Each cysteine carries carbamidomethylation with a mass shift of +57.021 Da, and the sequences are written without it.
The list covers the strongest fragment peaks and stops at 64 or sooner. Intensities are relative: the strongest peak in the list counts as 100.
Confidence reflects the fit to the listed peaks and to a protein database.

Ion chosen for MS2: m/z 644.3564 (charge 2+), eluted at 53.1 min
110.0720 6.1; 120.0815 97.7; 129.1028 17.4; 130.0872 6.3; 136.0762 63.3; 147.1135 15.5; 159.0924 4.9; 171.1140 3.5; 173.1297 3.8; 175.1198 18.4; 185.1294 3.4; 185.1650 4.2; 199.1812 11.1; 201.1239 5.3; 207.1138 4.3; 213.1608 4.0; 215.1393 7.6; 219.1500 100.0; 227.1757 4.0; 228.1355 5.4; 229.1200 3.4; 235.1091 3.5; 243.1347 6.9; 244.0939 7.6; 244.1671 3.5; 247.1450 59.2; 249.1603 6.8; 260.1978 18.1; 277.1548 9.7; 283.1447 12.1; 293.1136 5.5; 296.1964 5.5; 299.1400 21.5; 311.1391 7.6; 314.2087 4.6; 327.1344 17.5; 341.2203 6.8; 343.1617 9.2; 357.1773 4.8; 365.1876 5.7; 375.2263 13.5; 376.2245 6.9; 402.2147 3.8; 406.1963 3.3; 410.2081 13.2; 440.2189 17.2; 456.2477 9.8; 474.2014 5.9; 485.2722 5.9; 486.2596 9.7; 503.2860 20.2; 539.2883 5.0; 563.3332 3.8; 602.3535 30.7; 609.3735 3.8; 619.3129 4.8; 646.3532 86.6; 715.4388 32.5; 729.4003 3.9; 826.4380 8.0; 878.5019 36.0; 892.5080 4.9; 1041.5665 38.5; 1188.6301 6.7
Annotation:
147.1135 y1 +K
260.1978 y2 +L
375.2263 y3 +D
503.2860 y4 +Q
602.3535 y5 +V
715.4388 y6 +L
878.5019 y7 +Y
1041.5665 y8 +Y
1188.6301 y9 +F
247.1450 b2 +VF
410.2081 b3 +Y
129.1028 y1-H2O
130.0872 y1-NH3
485.2722 y4-H2O
486.2596 y4-NH3
219.1500 a2
185.1650 int. LV-CO
201.1239 int. DL-CO
213.1608 int. LV
228.1355 int. VQ
229.1200 int. DL
244.0939 int. QD
249.1603 int. YL-CO
277.1548 int. YL
283.1447 int. FY-CO
299.1400 int. YY-CO
311.1391 int. FY
327.1344 int. YY
341.2203 int. LVQ
343.1617 int. VQD
357.1773 int. QDL
376.2245 int. YLV
440.2189 int. YYL
456.2477 int. LVQD
474.2014 int. FYY
539.2883 int. YYLV
120.0815 immonium F
136.0762 immonium Y
Best candidate: VFYYLVQDLK
How sure: confident
Next best: nothing close
Mods: none | Calculated monoisotopic mass: 1286.6911 Da | Mass error: +5.6 ppm | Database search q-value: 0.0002 | Order not shown by the fragments: none

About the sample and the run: This sample is of Homo sapiens origin. Experimental condition: strain: Huh7; material: cells; extract: Flag immunoprecipitate, in-gel trypsin digest. Enzymatic digestion was performed using trypsin. Instrument = Q Exactive HF-X; fragmentation = HCD.